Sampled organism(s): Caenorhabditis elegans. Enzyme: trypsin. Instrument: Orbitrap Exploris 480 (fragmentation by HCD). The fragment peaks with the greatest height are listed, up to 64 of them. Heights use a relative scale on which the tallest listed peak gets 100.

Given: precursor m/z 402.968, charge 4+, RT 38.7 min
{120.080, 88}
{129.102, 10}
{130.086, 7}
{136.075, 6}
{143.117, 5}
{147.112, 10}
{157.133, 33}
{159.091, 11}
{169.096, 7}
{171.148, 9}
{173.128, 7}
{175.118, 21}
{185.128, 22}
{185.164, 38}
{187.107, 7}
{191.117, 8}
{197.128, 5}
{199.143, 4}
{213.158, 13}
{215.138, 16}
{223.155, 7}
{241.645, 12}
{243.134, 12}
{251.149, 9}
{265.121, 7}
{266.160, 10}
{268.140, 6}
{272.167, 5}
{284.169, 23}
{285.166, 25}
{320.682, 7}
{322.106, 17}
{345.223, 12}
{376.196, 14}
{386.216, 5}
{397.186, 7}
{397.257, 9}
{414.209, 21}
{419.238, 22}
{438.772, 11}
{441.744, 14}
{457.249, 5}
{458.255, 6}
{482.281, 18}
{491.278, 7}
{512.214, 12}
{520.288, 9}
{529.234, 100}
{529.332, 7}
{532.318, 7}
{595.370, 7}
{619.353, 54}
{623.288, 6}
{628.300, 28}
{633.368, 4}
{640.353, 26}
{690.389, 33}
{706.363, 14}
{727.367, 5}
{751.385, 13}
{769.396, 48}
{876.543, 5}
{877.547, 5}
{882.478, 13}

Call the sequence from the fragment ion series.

The precursor, m/z 402.968 with charge state 4+, has neutral mass 1607.843 Da.

y ions read from the C-terminal end; the starting point is water plus a proton (19.018):
y1 147.112: +128.094 = K
y2 284.169: +137.057 = H
y3 397.257: +113.088 = L/I
y5 640.353: +243.096 = a gap consistent with D + Q, or E + N, or G + W
y6 769.396: +129.043 = E
y7 882.478: +113.082 = L/I
From the last y ion up to MH+: 726.37 = a gap of unknown composition

The b-ion series, read from the N-terminus, with a start of 1.007 (one proton):
b2 285.166: +284.159 = a gap consistent with Q + R
b3 414.209: +129.043 = E
b4 529.234: +115.025 = D
b5 628.300: +99.066 = V
b6 727.367: +99.067 = V

Together the steps give <284.159>EDVVLE<243.096>LHK, with each open stretch written as its mass. Mass does not tell L from I, so L stands for either.

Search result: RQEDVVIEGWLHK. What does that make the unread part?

RQ accounts for the 284.159 gap (calc. 284.160).
GW accounts for the 243.096 gap (calc. 243.101).
Peptide mass: 1607.842 Da (calculated).

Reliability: very high, 99%
Annotated peaks: y1 at 147.112, y2 at 284.169, y3 at 397.257, y5 at 640.353, y5 2+ at 320.682, y6 at 769.396, y7 at 882.478, y7 2+ at 441.744, y8 2+ at 491.278, b2 at 285.166, b3 at 414.209, b4 at 529.234, b4 2+ at 265.121, b5 at 628.300, b6 at 727.367, y1-H2O at 129.102, y1-NH3 at 130.086, y2-H2O at 266.160, y6-H2O at 751.385, y6-H2O 2+ at 376.196, b2-NH3 at 268.140, b3-NH3 at 397.186, a3 at 386.216, internal-VV-CO at 171.148, internal-VI-CO at 185.164, internal-VV at 199.143, internal-VI at 213.158, internal-IE-CO at 215.138, internal-LH-CO at 223.155, internal-IE at 243.134, internal-LH at 251.149, imm(W) at 159.091